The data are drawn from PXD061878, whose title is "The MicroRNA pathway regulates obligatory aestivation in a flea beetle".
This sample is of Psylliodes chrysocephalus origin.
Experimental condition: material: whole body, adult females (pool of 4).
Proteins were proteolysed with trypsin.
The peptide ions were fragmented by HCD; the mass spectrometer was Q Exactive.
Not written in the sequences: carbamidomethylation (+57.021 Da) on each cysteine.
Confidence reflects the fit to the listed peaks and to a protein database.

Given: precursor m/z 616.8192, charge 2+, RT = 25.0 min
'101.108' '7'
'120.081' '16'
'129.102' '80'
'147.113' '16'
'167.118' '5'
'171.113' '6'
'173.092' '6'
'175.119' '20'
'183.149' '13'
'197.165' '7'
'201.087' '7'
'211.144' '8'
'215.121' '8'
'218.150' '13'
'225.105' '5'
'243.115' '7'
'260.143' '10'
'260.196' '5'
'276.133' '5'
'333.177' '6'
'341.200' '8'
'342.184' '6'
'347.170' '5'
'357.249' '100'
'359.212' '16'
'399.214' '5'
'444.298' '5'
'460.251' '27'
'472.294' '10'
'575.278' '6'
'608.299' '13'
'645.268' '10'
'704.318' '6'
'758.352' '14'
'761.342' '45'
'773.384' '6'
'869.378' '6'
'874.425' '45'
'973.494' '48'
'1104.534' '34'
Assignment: KMVLGEDIGDR [very strong]
Chemical formula: C51H89N15O18S | Calculated mass: 1231.6231 Da | Intensity explained: 49% | Bond coverage: 9 of 10 | Species: Psylliodes chrysocephalus | Measured neutral mass: 1231.624 Da | Residues the ladder does not order: G9-D10
What each peak is: {"175.119": "y1", "347.170": "y3", "460.251": "y4", "575.278": "y5", "704.318": "y6", "761.342": "y7", "874.425": "y8", "973.494": "y9", "1104.534": "y10", "260.143": "b2", "359.212": "b3", "472.294": "b4", "773.384": "b7", "243.115": "b2-NH3", "341.200": "b3-H2O", "342.184": "b3-NH3", "101.108": "a1", "444.298": "a4", "608.299": "precursor-NH3 2+", "171.113": "int. LG"}